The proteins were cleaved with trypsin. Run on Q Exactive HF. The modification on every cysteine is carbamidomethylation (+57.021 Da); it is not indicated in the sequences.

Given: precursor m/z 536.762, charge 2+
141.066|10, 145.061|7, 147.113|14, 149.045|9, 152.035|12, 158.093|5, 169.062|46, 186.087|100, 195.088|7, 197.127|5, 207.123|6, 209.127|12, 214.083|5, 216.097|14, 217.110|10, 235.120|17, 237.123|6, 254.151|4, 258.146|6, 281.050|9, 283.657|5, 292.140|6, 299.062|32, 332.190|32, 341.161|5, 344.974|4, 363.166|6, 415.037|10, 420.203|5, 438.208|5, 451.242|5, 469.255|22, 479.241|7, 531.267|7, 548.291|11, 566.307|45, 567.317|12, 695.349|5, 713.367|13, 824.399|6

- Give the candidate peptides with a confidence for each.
  GSSQFPHGQK
Estimated probability: 99%
Lower-ranked matches: none found

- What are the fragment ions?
  145.061 -> b2, 147.113 -> y1, 214.083 -> b3-H2O, 258.146 -> y2-NH3, 283.657 -> y5²⁺, 292.140 -> int(PHG), 332.190 -> y3, 363.166 -> int(SQF), 451.242 -> y4-H2O, 469.255 -> y4, 566.307 -> y5, 713.367 -> y6, 824.399 -> y7-NH3

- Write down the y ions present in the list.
  y1, y3, y4, y5 and y6.